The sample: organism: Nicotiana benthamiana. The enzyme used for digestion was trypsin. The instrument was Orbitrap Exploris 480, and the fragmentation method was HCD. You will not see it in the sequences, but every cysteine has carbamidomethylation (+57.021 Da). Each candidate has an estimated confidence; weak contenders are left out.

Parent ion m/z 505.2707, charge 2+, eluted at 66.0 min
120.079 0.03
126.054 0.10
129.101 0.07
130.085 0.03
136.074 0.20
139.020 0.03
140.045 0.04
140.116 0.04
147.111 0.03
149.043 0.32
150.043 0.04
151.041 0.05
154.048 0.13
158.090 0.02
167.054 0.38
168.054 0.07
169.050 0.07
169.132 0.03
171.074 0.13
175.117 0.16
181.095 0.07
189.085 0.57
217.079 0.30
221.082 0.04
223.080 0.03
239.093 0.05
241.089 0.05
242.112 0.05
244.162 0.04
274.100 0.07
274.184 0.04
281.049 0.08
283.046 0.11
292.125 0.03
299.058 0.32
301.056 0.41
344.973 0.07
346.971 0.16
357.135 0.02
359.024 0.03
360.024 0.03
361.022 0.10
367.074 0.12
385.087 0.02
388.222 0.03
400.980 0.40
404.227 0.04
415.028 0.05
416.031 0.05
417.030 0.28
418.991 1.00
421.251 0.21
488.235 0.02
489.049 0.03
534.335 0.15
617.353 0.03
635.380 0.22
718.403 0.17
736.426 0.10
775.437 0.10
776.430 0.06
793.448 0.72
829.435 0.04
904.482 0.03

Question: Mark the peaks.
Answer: y1 +R 175.12, y2 +V 274.18, y3 +F 421.25, y4 +I 534.34, y5 +T 635.38, y6 +T 736.43, y7 +G 793.45, b2 +SE 217.08, b3 +G 274.10, y1-NH3 158.09, y3-NH3 404.23, y7-H2O 775.44, y7-H2O 2+ 388.22, y8-H2O 904.48, b4-H2O 357.14, a2 189.09, imm(F) 120.08

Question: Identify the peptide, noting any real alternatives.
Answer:
#1 SEGTTIFVR (99%)